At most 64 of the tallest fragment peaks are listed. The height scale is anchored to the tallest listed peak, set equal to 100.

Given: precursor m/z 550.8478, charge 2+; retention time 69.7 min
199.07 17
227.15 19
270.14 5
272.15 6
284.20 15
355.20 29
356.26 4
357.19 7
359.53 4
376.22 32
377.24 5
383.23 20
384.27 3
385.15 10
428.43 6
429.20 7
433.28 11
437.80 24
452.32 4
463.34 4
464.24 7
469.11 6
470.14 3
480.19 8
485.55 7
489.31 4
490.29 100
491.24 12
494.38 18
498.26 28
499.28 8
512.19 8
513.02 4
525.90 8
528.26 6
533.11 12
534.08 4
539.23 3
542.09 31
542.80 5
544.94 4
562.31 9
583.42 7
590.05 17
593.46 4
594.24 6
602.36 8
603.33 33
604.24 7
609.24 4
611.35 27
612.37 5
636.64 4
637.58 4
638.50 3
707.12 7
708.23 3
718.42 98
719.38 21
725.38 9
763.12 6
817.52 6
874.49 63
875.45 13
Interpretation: IIGVDINK[TMT6plex], 99%
Calculated mass: 1099.6804 Da
Protein match: Alcohol dehydrogenase class-3 (ADH5, P11766)
Location: 219-226
Taxon: Homo sapiens
Order not shown by the fragments: none
What each peak is: y2 490.29 | y4 718.42 | y6 874.49 | y3 603.33 | y1 376.22 | p-H2O(2+) 542.09 | a4 355.20 | b5 498.26 | b6 611.35 | y6(2+) 437.80 | y4+i 719.38 | b4 383.23 | b2 227.15 | y7(2+) 494.38 | a2 199.07 | b3 284.20 | y6+i 875.45 | y2+i 491.24 | b7 725.38 | b5-H2O 480.19 | b5+i 499.28 | y3+i 604.24 | y5 817.52 | b6+i 612.37 | y1+i 377.24 | b4+i 384.27

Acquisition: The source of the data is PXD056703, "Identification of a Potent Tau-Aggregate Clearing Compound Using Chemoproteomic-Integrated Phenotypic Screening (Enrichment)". Derived from Homo sapiens. Sample conditions: strain: SH-SY5Y; material: cell lysate; extract: streptavidin enrichment of probe-labelled proteins. Protease: trypsin. Fragmentation: CID; instrument: Orbitrap Fusion Lumos. Expect fragment mass errors of up to 0.5 m/z.